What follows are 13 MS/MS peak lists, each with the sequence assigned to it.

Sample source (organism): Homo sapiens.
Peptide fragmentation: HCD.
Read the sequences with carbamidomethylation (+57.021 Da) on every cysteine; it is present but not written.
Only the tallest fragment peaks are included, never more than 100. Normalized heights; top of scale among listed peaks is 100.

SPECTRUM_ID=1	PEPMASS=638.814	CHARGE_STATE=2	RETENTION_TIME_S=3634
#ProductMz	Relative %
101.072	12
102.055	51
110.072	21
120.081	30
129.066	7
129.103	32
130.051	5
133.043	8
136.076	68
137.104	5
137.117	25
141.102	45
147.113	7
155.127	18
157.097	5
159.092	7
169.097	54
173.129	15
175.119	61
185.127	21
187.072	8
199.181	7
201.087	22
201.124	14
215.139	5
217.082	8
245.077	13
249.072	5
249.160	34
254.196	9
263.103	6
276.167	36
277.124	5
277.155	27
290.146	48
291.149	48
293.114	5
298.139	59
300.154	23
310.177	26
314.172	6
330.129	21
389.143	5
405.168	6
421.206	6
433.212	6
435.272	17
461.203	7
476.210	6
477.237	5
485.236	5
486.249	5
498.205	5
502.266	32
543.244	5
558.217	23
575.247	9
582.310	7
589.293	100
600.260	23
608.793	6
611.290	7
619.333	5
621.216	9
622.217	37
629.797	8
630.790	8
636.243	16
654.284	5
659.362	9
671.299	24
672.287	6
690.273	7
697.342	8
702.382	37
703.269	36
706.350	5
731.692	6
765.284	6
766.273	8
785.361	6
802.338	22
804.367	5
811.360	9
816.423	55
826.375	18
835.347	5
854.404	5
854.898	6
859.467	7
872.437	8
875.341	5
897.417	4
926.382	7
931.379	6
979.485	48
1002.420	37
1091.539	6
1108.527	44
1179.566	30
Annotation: 175.12 [y1]; 276.17 [y2]; 502.27 [y4]; 589.29 [y5]; 702.38 [y6]; 816.42 [y7]; 979.49 [y8]; 1108.53 [y9]; 1179.57 [y10]; 169.10 [b2]; 298.14 [b3]; 461.20 [b4]; 575.25 [b5]; 485.24 [y4-NH3]; 558.22 [b5-NH3]; 671.30 [b6-NH3]; 854.40 [b8-H2O]; 141.10 [a2]; 433.21 [a4]; 173.13 [internal IS-CO]; 201.09 [internal AE]; 201.12 [internal IS]; 293.11 [internal EY]; 102.06 [imm. E]; 136.08 [imm. Y]
Sequence: PAEYNISPETR, 99%

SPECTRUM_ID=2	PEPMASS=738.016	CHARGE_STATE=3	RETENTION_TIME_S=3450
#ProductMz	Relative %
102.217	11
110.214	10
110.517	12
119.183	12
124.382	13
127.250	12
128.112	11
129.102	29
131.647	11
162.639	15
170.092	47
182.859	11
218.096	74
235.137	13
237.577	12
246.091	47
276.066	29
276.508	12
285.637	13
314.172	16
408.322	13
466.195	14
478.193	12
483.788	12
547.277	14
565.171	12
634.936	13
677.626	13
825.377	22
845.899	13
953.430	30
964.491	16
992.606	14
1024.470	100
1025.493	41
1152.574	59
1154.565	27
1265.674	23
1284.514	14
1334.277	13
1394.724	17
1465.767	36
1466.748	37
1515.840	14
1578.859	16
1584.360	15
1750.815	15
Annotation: 547.28 [y5]; 825.38 [y7]; 953.43 [y8]; 1024.47 [y9]; 1152.57 [y10]; 246.09 [b2]; 218.10 [a2]; 314.17 [internal IAE]; 478.19 [internal AQYD]
Sequence: NMDCIIAEIKAQYDDVASR, 90%

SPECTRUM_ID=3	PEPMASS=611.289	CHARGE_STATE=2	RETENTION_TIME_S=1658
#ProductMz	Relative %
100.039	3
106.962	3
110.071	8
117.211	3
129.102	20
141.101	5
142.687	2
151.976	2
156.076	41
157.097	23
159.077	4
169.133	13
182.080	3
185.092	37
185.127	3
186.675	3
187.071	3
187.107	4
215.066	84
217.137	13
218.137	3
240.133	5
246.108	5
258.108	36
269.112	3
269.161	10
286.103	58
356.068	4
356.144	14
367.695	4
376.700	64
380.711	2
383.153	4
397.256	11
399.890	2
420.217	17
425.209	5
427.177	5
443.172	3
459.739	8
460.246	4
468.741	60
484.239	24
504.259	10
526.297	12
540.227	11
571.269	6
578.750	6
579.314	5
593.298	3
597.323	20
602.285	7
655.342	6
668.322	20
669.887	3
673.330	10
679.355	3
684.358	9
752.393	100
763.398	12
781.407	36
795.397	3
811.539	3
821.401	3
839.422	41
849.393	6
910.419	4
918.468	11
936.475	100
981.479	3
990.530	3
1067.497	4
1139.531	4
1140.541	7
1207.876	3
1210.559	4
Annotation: 156.08 [y1]; 269.16 [y2]; 397.26 [y3]; 526.30 [y4]; 655.34 [y5]; 752.39 [y6]; 376.70 [y6 2+]; 839.42 [y7]; 420.22 [y7 2+]; 936.48 [y8]; 468.74 [y8 2+]; 504.26 [y9 2+]; 100.04 [b1]; 215.07 [b2]; 286.10 [b3]; 383.15 [b4]; 367.70 [y6-H2O 2+]; 918.47 [y8-H2O]; 459.74 [y8-H2O 2+]; 187.07 [a2]; 258.11 [a3]; 602.29 [precursor-H2O 2+]; 157.10 [internal PS-CO]; 185.09 [internal PS]; 356.14 [internal PEE]; 484.24 [internal PEEK]; 540.23 [internal PSPEE]; 597.32 [internal PEEKL]; 668.32 [internal PSPEEK]; 110.07 [imm. H]
Sequence: (+42.01)-GDAPSPEEKLH, 99%

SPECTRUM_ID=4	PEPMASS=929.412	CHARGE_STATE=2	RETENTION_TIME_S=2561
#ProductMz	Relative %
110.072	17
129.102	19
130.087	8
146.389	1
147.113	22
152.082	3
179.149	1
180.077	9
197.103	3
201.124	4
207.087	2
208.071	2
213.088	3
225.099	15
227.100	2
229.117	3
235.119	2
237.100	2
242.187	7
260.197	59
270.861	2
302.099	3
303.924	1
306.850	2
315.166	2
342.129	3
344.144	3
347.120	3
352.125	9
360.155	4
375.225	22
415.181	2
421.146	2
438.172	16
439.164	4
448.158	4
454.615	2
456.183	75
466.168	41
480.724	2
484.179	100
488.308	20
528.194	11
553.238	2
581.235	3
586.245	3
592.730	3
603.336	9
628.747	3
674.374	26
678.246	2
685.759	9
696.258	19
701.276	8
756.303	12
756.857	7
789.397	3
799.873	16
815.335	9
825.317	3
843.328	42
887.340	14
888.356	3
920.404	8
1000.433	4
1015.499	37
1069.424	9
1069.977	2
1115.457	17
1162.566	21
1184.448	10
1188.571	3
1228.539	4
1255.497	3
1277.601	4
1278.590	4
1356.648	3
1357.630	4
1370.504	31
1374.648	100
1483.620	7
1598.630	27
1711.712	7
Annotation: 147.11 [y1]; 260.20 [y2]; 375.23 [y3]; 488.31 [y4]; 603.34 [y5]; 674.37 [y6]; 789.40 [y7]; 1015.50 [y9]; 1162.57 [y10]; 1277.60 [y11]; 1374.65 [y12]; 799.87 [y14 2+]; 347.12 [b4]; 484.18 [b5]; 581.24 [b6]; 696.26 [b7]; 843.33 [b8]; 1069.42 [b10]; 1184.45 [b11]; 592.73 [b11 2+]; 1255.50 [b12]; 1370.50 [b13]; 685.76 [b13 2+]; 1598.63 [b15]; 1711.71 [b16]; 129.10 [y1-H2O]; 130.09 [y1-NH3]; 242.19 [y2-H2O]; 1356.65 [y12-H2O]; 1357.63 [y12-NH3]; 466.17 [b5-H2O]; 678.25 [b7-H2O]; 825.32 [b8-H2O]; 456.18 [a5]; 553.24 [a6]; 815.34 [a8]; 920.40 [precursor-H2O 2+]; 197.10 [internal SH-CO]; 201.12 [internal DI-CO]; 207.09 [internal SH-H2O]; 213.09 [internal PD]; 225.10 [internal SH]; 229.12 [internal DI]; 235.12 [internal HP]; 302.10 [internal DAD]; 342.13 [internal PED]; 344.14 [internal DID]; 360.16 [internal PDF]; 415.18 [internal DADI]; 528.19 [internal PEDAD]; 701.28 [internal PDFPED]; 110.07 [imm. H]
Sequence: SGDSHPDFPEDADIDLK, 99%

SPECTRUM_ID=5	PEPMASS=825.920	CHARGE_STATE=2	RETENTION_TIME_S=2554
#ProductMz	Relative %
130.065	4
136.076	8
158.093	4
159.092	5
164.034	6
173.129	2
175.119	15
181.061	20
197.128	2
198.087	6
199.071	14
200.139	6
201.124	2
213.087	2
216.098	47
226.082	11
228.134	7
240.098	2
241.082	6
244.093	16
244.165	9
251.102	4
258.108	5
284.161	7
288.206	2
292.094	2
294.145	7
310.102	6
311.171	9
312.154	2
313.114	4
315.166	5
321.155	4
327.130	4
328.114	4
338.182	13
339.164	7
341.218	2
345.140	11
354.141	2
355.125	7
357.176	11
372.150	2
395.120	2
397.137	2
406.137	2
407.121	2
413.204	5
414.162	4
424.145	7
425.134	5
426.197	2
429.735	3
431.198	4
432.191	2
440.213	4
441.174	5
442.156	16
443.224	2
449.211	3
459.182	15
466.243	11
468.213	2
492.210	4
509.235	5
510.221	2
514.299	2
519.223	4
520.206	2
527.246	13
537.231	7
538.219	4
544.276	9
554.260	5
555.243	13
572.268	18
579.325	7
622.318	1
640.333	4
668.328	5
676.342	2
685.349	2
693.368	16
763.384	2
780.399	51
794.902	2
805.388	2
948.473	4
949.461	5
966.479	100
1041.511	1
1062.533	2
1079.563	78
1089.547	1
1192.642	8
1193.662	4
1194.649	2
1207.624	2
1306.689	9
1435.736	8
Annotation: 175.12 [y1]; 338.18 [y2]; 466.24 [y3]; 579.33 [y4]; 693.37 [y5]; 780.40 [y6]; 966.48 [y7]; 1079.56 [y8]; 1192.64 [y9]; 1306.69 [y10]; 1435.74 [y11]; 216.10 [b2]; 345.14 [b3]; 459.18 [b4]; 572.27 [b5]; 685.35 [b6]; 158.09 [y1-NH3]; 321.16 [y2-NH3]; 449.21 [y3-NH3]; 676.34 [y5-NH3]; 948.47 [y7-H2O]; 949.46 [y7-NH3]; 1062.53 [y8-NH3]; 198.09 [b2-H2O]; 199.07 [b2-NH3]; 327.13 [b3-H2O]; 328.11 [b3-NH3]; 441.17 [b4-H2O]; 442.16 [b4-NH3]; 554.26 [b5-H2O]; 555.24 [b5-NH3]; 668.33 [b6-NH3]; 544.28 [a5]; 200.14 [internal NI-CO]; 226.08 [internal EN-H2O]; 228.13 [internal NI]; 240.10 [internal QE-H2O]; 244.09 [internal EN]; 258.11 [internal QE]; 315.17 [internal SNL]; 339.16 [internal ENI-H2O]; 341.22 [internal NII]; 354.14 [internal QEN-H2O]; 357.18 [internal ENI]; 372.15 [internal QEN]; 443.22 [internal SNLQ]; 136.08 [imm. Y]; 159.09 [imm. W]
Sequence: SQENIIWSNLQYR, 99%

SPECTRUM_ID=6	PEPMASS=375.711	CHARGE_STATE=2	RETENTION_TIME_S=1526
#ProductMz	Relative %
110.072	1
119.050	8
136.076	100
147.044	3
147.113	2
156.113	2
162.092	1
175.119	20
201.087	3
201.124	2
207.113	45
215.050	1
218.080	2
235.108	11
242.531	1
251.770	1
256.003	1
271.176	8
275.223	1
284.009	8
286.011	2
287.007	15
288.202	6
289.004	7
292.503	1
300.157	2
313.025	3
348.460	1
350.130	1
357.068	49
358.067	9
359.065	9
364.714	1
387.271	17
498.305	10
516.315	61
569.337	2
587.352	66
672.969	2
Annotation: 175.12 [y1]; 288.20 [y2]; 387.27 [y3]; 516.32 [y4]; 587.35 [y5]; 235.11 [b2]; 271.18 [y2-NH3]; 498.31 [y4-H2O]; 569.34 [y5-H2O]; 207.11 [a2]; 201.09 [internal AE]; 300.16 [internal AEV]; 136.08 [imm. Y]
Sequence: YAEVLR, 99%

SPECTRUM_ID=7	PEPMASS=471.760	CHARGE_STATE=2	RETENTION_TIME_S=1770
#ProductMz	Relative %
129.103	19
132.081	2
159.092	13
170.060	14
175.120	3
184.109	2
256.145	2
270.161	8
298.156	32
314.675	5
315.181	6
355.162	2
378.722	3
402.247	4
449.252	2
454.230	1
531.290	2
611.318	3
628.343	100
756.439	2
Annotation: 175.12 [y1]; 402.25 [y3]; 531.29 [y4]; 628.34 [y5]; 314.68 [y5 2+]; 756.44 [y6]; 378.72 [y6 2+]; 315.18 [b2]; 611.32 [y5-NH3]; 298.16 [b2-NH3]; 355.16 [internal PEQ]; 454.23 [internal PEQV]; 159.09 [imm. W]
Sequence: WKPEQVR, 90%

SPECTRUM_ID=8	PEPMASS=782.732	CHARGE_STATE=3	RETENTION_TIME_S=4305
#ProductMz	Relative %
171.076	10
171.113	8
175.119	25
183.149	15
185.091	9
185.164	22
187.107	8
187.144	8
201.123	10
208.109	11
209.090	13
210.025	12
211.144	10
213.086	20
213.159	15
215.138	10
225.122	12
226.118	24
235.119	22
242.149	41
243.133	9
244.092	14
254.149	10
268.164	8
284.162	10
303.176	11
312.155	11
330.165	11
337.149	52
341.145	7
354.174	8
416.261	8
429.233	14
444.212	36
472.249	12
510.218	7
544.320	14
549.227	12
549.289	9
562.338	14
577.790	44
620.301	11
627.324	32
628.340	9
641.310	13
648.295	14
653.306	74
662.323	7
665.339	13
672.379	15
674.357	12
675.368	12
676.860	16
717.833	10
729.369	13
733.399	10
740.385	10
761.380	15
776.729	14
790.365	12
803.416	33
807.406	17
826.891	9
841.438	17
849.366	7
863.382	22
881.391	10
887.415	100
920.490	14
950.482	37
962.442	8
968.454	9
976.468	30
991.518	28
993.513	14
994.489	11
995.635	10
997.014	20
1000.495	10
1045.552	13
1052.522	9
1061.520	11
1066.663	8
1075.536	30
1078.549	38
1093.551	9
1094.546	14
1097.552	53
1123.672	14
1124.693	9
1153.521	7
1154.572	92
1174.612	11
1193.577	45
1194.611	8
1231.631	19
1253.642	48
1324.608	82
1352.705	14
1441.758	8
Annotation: 175.12 [y1]; 653.31 [y5]; 790.37 [y6]; 887.42 [y7]; 444.21 [y7 2+]; 1000.50 [y8]; 1097.55 [y9]; 1154.57 [y10]; 577.79 [y10 2+]; 1253.64 [y11]; 627.32 [y11 2+]; 1352.71 [y12]; 676.86 [y12 2+]; 733.40 [y13 2+]; 841.44 [y15 2+]; 997.01 [y18 2+]; 226.12 [b2]; 354.17 [b3]; 881.39 [b8]; 994.49 [b9]; 1093.55 [b10]; 1052.52 [y19-NH3 2+]; 208.11 [b2-H2O]; 209.09 [b2-NH3]; 337.15 [b3-NH3]; 549.23 [b5-NH3]; 648.30 [b6-NH3]; 863.38 [b8-H2O]; 976.47 [b9-H2O]; 1075.54 [b10-H2O]; 1174.61 [b11-H2O]; 1231.63 [b12-H2O]; 1441.76 [b14-H2O]; 776.73 [precursor-H2O 3+]; 183.15 [internal PL-CO]; 185.09 [internal PS]; 185.16 [internal LV-CO]; 187.11 [internal VS]; 211.14 [internal PL]; 213.09 [internal PN(+0.98)]; 213.16 [internal LV]; 215.14 [internal EL-CO]; 225.12 [internal EL-H2O]; 235.12 [internal PH]; 243.13 [internal EL]; 254.15 [internal VGP]; 268.16 [internal GPL]; 312.16 [internal PN(+0.98)V]; 330.17 [internal SEL]; 341.15 [internal QPN(+0.98)]; 429.23 [internal VSEL]; 641.31 [internal PN(+0.98)VSEL]
Sequence: QPQPN(+0.98)VSELVVGPLPHPSYMR, 98%

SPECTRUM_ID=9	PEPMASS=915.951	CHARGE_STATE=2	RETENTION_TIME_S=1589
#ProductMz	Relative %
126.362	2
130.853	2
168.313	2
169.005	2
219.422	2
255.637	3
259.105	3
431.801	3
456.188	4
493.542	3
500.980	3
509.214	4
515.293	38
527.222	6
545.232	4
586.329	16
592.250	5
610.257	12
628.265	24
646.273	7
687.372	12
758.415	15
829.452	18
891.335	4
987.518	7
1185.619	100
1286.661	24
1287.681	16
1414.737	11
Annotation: 515.29 [y5]; 586.33 [y6]; 687.37 [y7]; 758.42 [y8]; 829.45 [y9]; 987.52 [y11]; 1185.62 [y13]; 1286.66 [y14]; 1414.74 [y16]; 545.23 [b8]; 646.27 [b9]; 456.19 [b7-H2O]; 527.22 [b8-H2O]; 628.27 [b9-H2O]; 259.11 [internal GGGS]
Sequence: AGGGSSGATPTSAAATAPSGVR, 90%

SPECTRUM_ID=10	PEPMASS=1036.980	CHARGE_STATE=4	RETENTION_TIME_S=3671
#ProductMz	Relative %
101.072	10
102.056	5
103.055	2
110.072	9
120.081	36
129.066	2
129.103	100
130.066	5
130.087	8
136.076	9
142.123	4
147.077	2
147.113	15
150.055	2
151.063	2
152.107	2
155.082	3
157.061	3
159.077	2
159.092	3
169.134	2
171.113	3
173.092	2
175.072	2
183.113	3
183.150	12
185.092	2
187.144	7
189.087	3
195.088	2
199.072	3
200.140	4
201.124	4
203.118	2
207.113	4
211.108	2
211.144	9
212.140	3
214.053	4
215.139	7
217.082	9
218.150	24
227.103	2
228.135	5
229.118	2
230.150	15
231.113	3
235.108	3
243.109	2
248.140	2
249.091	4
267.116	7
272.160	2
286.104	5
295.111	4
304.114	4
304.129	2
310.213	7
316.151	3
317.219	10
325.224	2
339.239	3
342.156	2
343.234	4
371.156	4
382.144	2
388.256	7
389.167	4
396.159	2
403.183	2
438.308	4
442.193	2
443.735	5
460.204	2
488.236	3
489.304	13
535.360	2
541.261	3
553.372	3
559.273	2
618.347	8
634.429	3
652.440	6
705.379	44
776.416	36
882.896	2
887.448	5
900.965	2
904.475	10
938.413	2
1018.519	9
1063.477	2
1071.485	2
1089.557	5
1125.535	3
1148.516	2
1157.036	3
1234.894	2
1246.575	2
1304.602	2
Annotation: 147.11 [y1]; 218.15 [y2]; 317.22 [y3]; 388.26 [y4]; 489.30 [y5]; 618.35 [y6]; 705.38 [y7]; 776.42 [y8]; 904.48 [y9]; 1018.52 [y10]; 1089.56 [y11]; 339.24 [b3]; 438.31 [b4]; 129.10 [y1-H2O]; 130.09 [y1-NH3]; 200.14 [y2-H2O]; 201.12 [y2-NH3]; 887.45 [y9-NH3]; 443.74 [y9-H2O 2+]; 211.14 [b4-NH3 2+]; 129.07 [internal AG]; 147.08 [internal SS-CO]; 155.08 [internal AT-H2O]; 157.06 [internal SS-H2O]; 159.08 [internal GT]; 171.11 [internal IG]; 173.09 [internal AT]; 175.07 [internal SS]; 189.09 [internal SE-CO]; 195.09 [internal GH]; 199.07 [internal SE-H2O]; 207.11 [internal FS-CO]; 211.11 [internal EV-H2O]; 217.08 [internal SE]; 228.14 [internal VQ]; 229.12 [internal EV]; 235.11 [internal FS]; 243.11 [internal NQ]; 272.16 [internal IGT]; 286.10 [internal SSE-H2O]; 304.11 [internal SSE]; 310.21 [internal PIV]; 316.15 [internal SEV]; 342.16 [internal FGH]; 389.17 [internal ASET]; 403.18 [internal SSEV]; 460.20 [internal WCI]; 559.27 [internal IVCW]; 101.07 [imm. Q]; 102.06 [imm. E]; 110.07 [imm. H]; 120.08 [imm. F]; 159.09 [imm. W]
Sequence: KPIVCWCIGTCATMFSSEVQFGHAGACANQASETAVAK, 90%

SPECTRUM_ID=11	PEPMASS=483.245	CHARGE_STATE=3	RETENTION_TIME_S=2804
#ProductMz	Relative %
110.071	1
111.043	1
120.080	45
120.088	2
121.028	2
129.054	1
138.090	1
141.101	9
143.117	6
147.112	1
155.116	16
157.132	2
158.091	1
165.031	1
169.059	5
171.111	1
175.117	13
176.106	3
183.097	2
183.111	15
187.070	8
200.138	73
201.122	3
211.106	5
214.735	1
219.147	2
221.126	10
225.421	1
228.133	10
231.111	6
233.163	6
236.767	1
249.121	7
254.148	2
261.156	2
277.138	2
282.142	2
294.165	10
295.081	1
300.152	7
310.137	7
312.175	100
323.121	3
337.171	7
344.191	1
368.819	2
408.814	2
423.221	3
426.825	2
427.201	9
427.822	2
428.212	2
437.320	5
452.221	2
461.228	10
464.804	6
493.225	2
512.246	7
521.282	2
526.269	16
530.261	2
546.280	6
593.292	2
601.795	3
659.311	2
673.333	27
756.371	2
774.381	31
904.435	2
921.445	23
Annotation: 175.12 [y1]; 312.18 [y2]; 427.20 [y3]; 526.27 [y4]; 673.33 [y5]; 337.17 [y5 2+]; 774.38 [y6]; 921.45 [y7]; 461.23 [y7 2+]; 546.28 [y9 2+]; 228.13 [b2]; 158.09 [y1-NH3]; 294.17 [y2-H2O]; 756.37 [y6-H2O]; 452.22 [y7-H2O 2+]; 601.80 [y10-H2O 2+]; 211.11 [b2-NH3]; 200.14 [a2]; 143.12 [internal GI-CO]; 169.06 [internal EG-H2O]; 171.11 [internal GI]; 187.07 [internal EG]; 221.13 [internal FT-CO]; 231.11 [internal FT-H2O]; 233.16 [internal IF-CO]; 249.12 [internal FT]; 261.16 [internal IF]; 282.14 [internal IEG-H2O]; 300.15 [internal IEG]; 110.07 [imm. H]; 120.08 [imm. F]
Sequence: NIEGIFTFVDHR, 99%

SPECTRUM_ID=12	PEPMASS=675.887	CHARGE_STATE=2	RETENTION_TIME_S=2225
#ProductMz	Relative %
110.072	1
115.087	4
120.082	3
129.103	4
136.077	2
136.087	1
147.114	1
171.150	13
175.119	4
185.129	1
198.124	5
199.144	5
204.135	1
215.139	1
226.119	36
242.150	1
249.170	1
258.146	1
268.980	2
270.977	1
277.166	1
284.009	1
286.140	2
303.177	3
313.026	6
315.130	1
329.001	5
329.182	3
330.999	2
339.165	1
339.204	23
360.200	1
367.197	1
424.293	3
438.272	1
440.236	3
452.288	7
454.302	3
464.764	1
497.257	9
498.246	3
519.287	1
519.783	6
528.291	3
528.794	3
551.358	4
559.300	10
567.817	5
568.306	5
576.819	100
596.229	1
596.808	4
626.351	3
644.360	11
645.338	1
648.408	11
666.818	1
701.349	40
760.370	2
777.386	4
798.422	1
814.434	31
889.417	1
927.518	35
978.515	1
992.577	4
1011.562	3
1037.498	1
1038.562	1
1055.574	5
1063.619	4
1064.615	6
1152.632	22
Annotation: 175.12 [y1]; 303.18 [y3]; 440.24 [y4]; 497.26 [y5]; 701.35 [y7]; 814.43 [y8]; 927.52 [y9]; 1055.57 [y10]; 528.29 [y10 2+]; 1152.63 [y11]; 576.82 [y11 2+]; 626.35 [y12 2+]; 199.14 [b2]; 519.78 [y10-NH3 2+]; 568.31 [y11-NH3 2+]; 171.15 [a2]; 198.12 [internal PQ-CO]; 226.12 [internal PQ]; 242.15 [internal QL]; 339.20 [internal PQL]; 438.27 [internal VPQL]; 452.29 [internal PQLL]; 110.07 [imm. H]; 120.08 [imm. F]; 528.79 [y10 2+ M+1]
Sequence: VVPQLLGFGHGAR, 99%

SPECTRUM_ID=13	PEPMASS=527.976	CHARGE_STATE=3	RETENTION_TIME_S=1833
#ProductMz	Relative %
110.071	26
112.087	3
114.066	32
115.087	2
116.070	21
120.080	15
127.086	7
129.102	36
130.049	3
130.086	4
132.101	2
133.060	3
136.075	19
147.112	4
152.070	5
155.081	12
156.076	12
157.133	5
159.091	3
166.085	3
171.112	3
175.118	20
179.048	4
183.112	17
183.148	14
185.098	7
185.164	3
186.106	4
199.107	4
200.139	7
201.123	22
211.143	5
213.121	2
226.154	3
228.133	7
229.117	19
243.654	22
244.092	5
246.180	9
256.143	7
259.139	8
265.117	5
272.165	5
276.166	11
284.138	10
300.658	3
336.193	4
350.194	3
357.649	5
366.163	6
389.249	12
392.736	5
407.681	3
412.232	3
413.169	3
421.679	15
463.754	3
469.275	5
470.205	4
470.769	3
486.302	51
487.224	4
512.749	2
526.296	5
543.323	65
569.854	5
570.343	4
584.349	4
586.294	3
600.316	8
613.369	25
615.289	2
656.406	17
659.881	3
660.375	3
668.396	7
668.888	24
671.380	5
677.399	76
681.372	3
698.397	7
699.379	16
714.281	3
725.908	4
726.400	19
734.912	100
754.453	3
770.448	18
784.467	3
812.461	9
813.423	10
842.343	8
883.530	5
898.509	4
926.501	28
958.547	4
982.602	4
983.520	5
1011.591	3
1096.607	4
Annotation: 175.12 [y1]; 276.17 [y2]; 389.25 [y3]; 486.30 [y4]; 243.65 [y4 2+]; 543.32 [y5]; 272.17 [y5 2+]; 656.41 [y6]; 770.45 [y7]; 883.53 [y8]; 982.60 [y9]; 569.85 [y10 2+]; 613.37 [y11 2+]; 677.40 [y12 2+]; 734.91 [y13 2+]; 229.12 [b2]; 300.66 [b5 2+]; 699.38 [b6]; 350.19 [b6 2+]; 812.46 [b7]; 926.50 [b8]; 463.75 [b8 2+]; 1096.61 [b10]; 259.14 [y2-NH3]; 469.28 [y4-NH3]; 526.30 [y5-NH3]; 668.40 [y12-H2O 2+]; 668.89 [y12-NH3 2+]; 725.91 [y13-H2O 2+]; 726.40 [y13-NH3 2+]; 681.37 [b6-H2O]; 201.12 [a2]; 671.38 [a6]; 784.47 [a7]; 898.51 [a8]; 127.09 [internal GP-CO]; 155.08 [internal GP]; 171.11 [internal LG]; 183.15 [internal PI-CO]; 200.14 [internal LN-CO]; 211.14 [internal PI]; 228.13 [internal LN]; 244.09 [internal DQ]; 487.22 [internal DQSR]; 112.09 [imm. R-NH3]
Sequence: IDQSRVLNLGPITR, 99%